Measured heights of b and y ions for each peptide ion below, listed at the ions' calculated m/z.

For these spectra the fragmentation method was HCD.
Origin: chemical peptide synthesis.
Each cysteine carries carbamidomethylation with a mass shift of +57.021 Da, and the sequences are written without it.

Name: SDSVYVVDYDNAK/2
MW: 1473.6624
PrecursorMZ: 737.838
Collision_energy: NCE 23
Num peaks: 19
147.113 9 y1
203.066 9 b2
218.150 4 y2
290.098 25 b3
332.193 9 y3
389.167 27 b4
447.220 15 y4
543.759 7 y9++
552.230 23 b5
610.283 26 y5
636.809 2 y11++
651.298 21 b6
725.310 53 y6
750.367 9 b7
824.378 93 y7
923.447 72 y8
1086.510 100 y9
1185.579 8 y10
1272.611 5 y11

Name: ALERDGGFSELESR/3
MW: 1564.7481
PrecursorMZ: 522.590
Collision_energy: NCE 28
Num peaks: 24
175.119 5 y1
185.128 13 b2
252.642 10 y4++
262.151 37 y2
360.680 8 y6++
391.194 55 y3
423.709 2 b8++
434.214 2 y7++
467.225 7 b9++
470.272 2 b4
504.278 90 y4
531.746 4 b10++
585.299 3 b5
626.799 10 y11++
633.320 48 y5
642.321 4 b6
691.321 100 y12++
699.342 49 b7
720.352 60 y6
747.863 20 y13++
846.410 54 b8
867.421 3 y7
933.442 15 b9
1062.485 28 b10

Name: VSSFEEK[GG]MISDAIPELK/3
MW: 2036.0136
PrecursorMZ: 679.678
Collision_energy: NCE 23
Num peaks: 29
147.113 5 y1
187.108 9 b2
260.197 2 y2
436.740 3 y8++
486.292 26 y4
493.282 3 y9++
526.740 3 b8++
550.251 2 b5
583.282 6 b9++
599.376 7 y5
626.798 4 b10++
670.413 4 y6
679.871 100 y11++
684.311 5 b11++
719.830 6 b12++
744.392 4 y12++
776.372 3 b13++
785.440 11 y7
808.914 6 y13++
872.472 37 y8
882.448 6 y14++
921.431 2 b7
925.964 17 y15++
969.480 14 y16++
985.556 5 y9
1052.472 11 b8
1116.597 2 y10
1165.556 3 b9
1252.588 1 b10

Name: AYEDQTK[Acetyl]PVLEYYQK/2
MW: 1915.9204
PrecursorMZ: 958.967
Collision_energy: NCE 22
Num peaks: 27
147.113 2 y1
235.108 7 b2
275.171 3 y2
364.150 3 b3
438.235 8 y3
479.177 4 b4
601.298 13 y4
607.236 8 b5
708.284 9 b6
719.882 4 y11++
730.341 12 y5
777.396 5 y12++
841.917 6 y13++
843.425 12 y6
878.389 29 b7
923.449 2 y14++
942.493 2 y7
1039.546 100 y8
1074.510 4 b9
1187.594 4 b10
1209.651 18 y9
1310.699 17 y10
1316.637 4 b11
1438.758 3 y11
1479.700 2 b12
1553.785 5 y12
1770.822 1 b14

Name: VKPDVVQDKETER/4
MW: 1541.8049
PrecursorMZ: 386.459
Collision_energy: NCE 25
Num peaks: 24
175.119 19 y1
220.629 14 b4++
228.171 12 b2
270.163 5 b5++
302.482 2 y7+++
304.162 9 y2
331.677 14 y5++
335.505 12 y8+++
389.190 35 y6++
405.209 33 y3
439.221 42 y11+++
440.250 44 b4
453.220 84 y7++
481.919 67 y12+++
502.754 100 y8++
534.252 47 y4
539.319 58 b5
552.288 9 y9++
609.802 14 y10++
638.387 2 b6
658.328 30 y11++
662.347 21 y5
777.374 26 y6
905.432 5 y7